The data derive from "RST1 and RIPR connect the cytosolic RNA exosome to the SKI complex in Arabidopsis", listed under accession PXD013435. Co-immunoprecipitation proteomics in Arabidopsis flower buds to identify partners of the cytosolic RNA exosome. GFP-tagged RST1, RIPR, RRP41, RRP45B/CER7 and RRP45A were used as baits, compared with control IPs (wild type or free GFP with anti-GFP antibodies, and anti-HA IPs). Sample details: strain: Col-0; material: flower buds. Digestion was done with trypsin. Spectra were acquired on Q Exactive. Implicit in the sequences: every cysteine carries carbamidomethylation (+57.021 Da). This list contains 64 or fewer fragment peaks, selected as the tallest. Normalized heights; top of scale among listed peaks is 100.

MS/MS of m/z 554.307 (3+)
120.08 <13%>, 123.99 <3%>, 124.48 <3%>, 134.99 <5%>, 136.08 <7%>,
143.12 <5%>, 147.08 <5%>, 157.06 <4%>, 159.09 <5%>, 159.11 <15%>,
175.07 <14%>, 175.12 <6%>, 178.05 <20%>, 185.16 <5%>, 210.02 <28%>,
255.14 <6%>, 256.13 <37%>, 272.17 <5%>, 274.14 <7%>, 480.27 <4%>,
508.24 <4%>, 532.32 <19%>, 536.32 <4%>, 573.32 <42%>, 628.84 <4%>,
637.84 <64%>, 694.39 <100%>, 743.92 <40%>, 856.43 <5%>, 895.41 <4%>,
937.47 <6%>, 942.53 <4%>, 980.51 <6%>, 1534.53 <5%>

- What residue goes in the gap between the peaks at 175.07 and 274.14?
  Measured gap 99.07 versus residue mass 99.07: a match to valine (V).

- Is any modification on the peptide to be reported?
  No, none.

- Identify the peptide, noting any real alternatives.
  SSVLESVVGRDFLPR - secure, 99%

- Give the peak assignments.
  694.39,y12^2
637.84,y11^2
573.32,y10^2
743.92,y13^2
256.13,b3-H2O
532.32,y4
175.07,b2
120.08,immonium F
274.14,b3
175.12,y1
255.14,y2-NH3
147.08,a2
272.17,y2
157.06,b2-H2O
628.84,y11-H2O^2
480.27,y8^2

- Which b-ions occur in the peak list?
  b2 and b3.